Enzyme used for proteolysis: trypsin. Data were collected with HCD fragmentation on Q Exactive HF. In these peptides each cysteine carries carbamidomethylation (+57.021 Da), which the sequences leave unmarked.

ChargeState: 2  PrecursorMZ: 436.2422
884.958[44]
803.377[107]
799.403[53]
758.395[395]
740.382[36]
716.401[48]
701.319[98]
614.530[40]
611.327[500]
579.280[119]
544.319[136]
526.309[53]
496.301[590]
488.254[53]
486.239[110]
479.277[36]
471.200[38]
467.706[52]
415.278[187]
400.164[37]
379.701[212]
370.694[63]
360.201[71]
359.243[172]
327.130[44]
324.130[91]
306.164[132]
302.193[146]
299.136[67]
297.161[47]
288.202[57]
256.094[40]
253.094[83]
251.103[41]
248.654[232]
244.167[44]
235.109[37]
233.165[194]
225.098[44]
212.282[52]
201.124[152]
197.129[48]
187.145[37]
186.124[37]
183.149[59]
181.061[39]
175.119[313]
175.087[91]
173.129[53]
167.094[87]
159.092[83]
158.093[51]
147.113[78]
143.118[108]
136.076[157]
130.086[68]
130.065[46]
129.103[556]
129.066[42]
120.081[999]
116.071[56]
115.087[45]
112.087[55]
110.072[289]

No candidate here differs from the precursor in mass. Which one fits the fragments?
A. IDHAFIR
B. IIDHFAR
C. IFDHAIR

The answer is C. The number of matched b and y ions is 4 for A, 3 for B and 9 for C.

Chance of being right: 0.99
Explained peaks: 110.072 is immonium H | 112.087 is immonium R-NH3 | 120.081 is immonium F | 158.093 is y1-NH3 | 175.119 is y1 | 225.098 is int. DH-CO | 233.165 is a2 | 248.654 is y4++ | 253.094 is int. DH | 288.202 is y2 | 297.161 is y5-H2O++ | 306.164 is y5++ | 324.130 is int. DHA | 359.243 is y3 | 370.694 is y6-H2O++ | 379.701 is y6++ | 400.164 is int. FDH | 471.200 is int. FDHA | 479.277 is y4-NH3 | 496.301 is y4 | 611.327 is y5 | 740.382 is y6-H2O | 758.395 is y6